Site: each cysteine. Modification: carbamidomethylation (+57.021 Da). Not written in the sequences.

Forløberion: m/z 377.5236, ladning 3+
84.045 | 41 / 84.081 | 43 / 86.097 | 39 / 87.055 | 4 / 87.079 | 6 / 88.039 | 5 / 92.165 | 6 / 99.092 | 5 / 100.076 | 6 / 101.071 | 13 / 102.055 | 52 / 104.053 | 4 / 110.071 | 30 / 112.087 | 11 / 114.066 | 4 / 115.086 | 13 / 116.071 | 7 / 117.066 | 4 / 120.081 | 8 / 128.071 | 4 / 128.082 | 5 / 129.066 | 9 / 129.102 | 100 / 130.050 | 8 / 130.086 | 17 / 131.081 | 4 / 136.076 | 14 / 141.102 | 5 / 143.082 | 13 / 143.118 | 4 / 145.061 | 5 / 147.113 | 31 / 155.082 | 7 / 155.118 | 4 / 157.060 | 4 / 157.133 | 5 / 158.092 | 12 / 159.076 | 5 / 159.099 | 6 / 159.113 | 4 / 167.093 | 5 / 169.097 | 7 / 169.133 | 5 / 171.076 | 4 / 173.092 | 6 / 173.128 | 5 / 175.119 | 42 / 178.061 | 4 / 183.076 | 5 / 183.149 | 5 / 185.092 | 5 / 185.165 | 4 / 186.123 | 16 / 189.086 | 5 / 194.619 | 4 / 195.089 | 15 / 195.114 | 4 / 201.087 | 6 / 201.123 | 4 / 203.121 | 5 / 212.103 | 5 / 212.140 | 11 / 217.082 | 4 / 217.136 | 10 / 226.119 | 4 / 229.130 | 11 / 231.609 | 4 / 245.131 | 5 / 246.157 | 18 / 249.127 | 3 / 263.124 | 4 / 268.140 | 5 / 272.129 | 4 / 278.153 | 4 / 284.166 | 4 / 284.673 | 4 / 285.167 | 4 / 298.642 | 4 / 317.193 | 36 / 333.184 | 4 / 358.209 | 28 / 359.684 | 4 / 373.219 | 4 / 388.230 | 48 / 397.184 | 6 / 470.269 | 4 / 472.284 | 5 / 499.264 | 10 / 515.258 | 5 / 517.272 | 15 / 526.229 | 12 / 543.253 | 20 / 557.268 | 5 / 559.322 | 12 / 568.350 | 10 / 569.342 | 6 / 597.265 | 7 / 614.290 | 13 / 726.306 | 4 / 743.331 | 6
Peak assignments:
y1 +R: 175.119
y2 +A: 246.157
y3 +A: 317.193
y3^2+: 159.099
y4 +A: 388.230
y4^2+: 194.619
y5 +E: 517.272
b2 +QR: 285.167
b4 +EE: 543.253
b4^2+: 272.129
b5 +A: 614.290
b6 +E: 743.331
y1-NH3: 158.092
y2-NH3: 229.130
y5-H2O: 499.264
b2-NH3: 268.140
b3-NH3: 397.184
b4-NH3: 526.229
b4-H2O^2+: 263.124
b5-NH3: 597.265
b5-H2O^2+: 298.642
b6-NH3: 726.306
a1: 101.071
a4: 515.258
E-H2O immonium: 84.045
E immonium: 102.055
R-NH3 immonium: 112.087
ID: QREEAEAAAR - 99%
PTMs: none | Precursor mass error: +1.2 ppm | Share of listed intensity explained: 38% | Backbone bonds with an ion: 7 of 9 | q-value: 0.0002 | Protein: Neurofilament heavy polypeptide (Nefh, P19246) | Observed mass: 1129.549 Da | Stretches of unproven order: Q1-R2

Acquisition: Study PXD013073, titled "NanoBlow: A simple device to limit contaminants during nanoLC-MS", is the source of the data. The sample is from Mus musculus. Sample details: material: brain tryptic digest; dose: 500 ng peptide injected. Cleaved with trypsin. Peptides were fragmented with HCD and the spectra were recorded on Q Exactive.